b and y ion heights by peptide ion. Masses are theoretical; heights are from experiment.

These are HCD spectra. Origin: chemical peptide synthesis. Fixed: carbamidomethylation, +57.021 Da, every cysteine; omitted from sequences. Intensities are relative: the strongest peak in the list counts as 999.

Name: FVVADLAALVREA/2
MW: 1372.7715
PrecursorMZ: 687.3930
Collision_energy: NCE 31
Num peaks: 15
247.144 999 b2+
346.213 250 b3+
375.199 250 y3+
417.250 70 b4+
474.267 240 y4+
532.277 90 b5+
587.351 240 y5+
645.361 40 b6+
658.388 569 y6+
729.425 699 y7+
787.435 70 b8+
842.509 360 y8+
957.536 519 y9+
1028.573 659 y10+
1127.642 699 y11+

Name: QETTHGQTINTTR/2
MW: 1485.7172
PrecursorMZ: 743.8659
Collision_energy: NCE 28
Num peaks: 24
175.119 100 y1+
258.108 120 b2+
276.167 30 y2+
359.156 70 b3+
377.214 60 y3+
442.199 90 b8++
460.204 40 b4+
491.257 190 y4+
514.268 529 y9++
564.791 200 y10++
597.263 140 b5+
604.341 120 y5+
615.315 450 y11++
654.284 60 b6+
679.837 100 y12++
705.389 260 y6+
782.343 50 b7+
833.448 140 y7+
890.469 999 y8+
996.474 50 b9+
1027.528 380 y9+
1110.517 20 b10+
1128.576 190 y10+
1229.623 180 y11+

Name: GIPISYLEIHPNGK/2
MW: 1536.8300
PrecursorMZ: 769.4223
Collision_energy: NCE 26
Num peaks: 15
268.166 30 b3+
415.230 80 y4+
468.282 10 b5+
552.289 40 y5+
579.301 30 y10++
665.373 30 y6+
684.370 999 y12++
794.416 40 y7+
873.472 10 b8+
907.500 40 y8+
1070.563 40 y9+
1123.615 20 b10+
1157.595 110 y10+
1270.679 20 y11+
1367.732 40 y12+

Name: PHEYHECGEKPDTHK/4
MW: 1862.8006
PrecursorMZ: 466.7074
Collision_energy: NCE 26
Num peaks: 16
147.113 143 y1+
235.119 392 b2+
299.153 250 y5++
332.646 143 b5++
364.162 143 b3+
397.167 143 b6++
456.233 178 y8++
493.870 107 b12+++
500.889 214 y12+++
536.248 214 y9++
543.904 143 y13+++
570.214 250 b9++
573.239 392 b14+++
589.590 999 y14+++
597.299 321 y5+
600.769 214 y10++

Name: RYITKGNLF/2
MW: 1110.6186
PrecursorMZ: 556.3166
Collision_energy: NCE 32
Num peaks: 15
166.086 180 y1+
279.170 250 y2+
320.172 80 b2+
360.214 90 b6++
417.235 579 b7++
433.256 460 b3+
473.777 639 b8++
534.303 999 b4+
578.330 70 y5+
662.398 559 b5+
679.377 50 y6+
719.420 280 b6+
833.463 440 b7+
946.547 20 b8+
955.525 30 y8+

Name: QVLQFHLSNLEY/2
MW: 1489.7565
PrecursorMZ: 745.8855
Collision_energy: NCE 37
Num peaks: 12
182.081 999 y1+
228.134 679 b2+
311.124 64 y2+
341.218 346 b3+
469.277 115 b4+
616.345 77 b5+
753.404 205 b6+
866.488 128 b7+
875.426 102 y7+
953.520 295 b8+
1067.563 77 b9+
1263.637 90 y10+

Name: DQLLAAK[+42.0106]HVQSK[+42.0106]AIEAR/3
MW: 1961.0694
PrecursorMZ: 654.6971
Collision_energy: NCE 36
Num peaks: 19
175.119 110 y1+
244.093 999 b2+
246.156 220 y2+
357.177 300 b3+
375.199 90 y3+
488.283 70 y4+
559.320 100 y5+
590.825 380 y10++
675.878 160 y11++
711.397 190 y12++
729.425 90 y6+
746.915 360 y13++
803.457 220 y14++
816.457 320 y7+
859.999 130 y15++
944.516 559 y8+
1043.584 539 y9+
1180.643 400 y10+
1350.749 30 y11+

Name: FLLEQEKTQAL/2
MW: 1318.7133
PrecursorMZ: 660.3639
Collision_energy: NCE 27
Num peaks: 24
132.102 150 y1+
203.139 280 y2+
261.160 999 b2+
331.198 30 y3+
374.244 160 b3+
409.224 40 y7++
473.746 40 y8++
503.286 110 b4+
530.288 130 y9++
559.298 90 b9++
560.340 180 y5+
586.830 50 y10++
594.817 190 b10++
631.345 60 b5+
689.383 250 y6+
760.388 90 b6+
817.441 350 y7+
888.483 50 b7+
946.484 569 y8+
989.530 110 b8+
1059.568 749 y9+
1117.589 160 b9+
1172.652 60 y10+
1188.626 70 b10+